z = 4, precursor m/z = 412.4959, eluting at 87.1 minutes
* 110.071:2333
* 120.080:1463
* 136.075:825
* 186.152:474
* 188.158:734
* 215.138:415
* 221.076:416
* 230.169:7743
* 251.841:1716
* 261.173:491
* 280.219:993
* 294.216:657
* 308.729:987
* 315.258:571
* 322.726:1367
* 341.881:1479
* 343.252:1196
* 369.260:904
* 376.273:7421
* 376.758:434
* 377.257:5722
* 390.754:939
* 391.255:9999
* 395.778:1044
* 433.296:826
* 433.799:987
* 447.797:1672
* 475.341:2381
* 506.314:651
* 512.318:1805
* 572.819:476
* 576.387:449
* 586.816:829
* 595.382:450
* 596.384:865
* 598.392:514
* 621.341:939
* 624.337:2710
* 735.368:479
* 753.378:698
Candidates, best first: {"[TMT6plex]-K[TMT6plex]GHLEC[Methylthio]VK[TMT6plex]": "99%"}
Formula: C64[13C]12H130N15[15N]3O17S2
Theoretical neutral mass: 1645.9616 Da
Error: -4.3 ppm
Backbone bonds with an ion: 7 of 7
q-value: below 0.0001
Observed mass: 1645.954 Da
Order taken from the database: none
Explained peaks: 110.071 Imm-H, 230.169 cleaved tag, 261.173 b3^3+, 294.216 b1^2+, 322.726 b2^2+, 341.881 b5^3+, 376.273 y1, 391.255 b3^2+, 447.797 b4^2+, 475.341 y2, 512.318 b5^2+, 586.816 b6^2+, 624.337 y3, 735.368 y4-18, 753.378 y4

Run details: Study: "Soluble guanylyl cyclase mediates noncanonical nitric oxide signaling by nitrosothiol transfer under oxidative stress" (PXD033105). The study covers Mus musculus and Rattus norvegicus. Peptides were produced with trypsin as the protease. Instrument for these spectra: Q Exactive HF.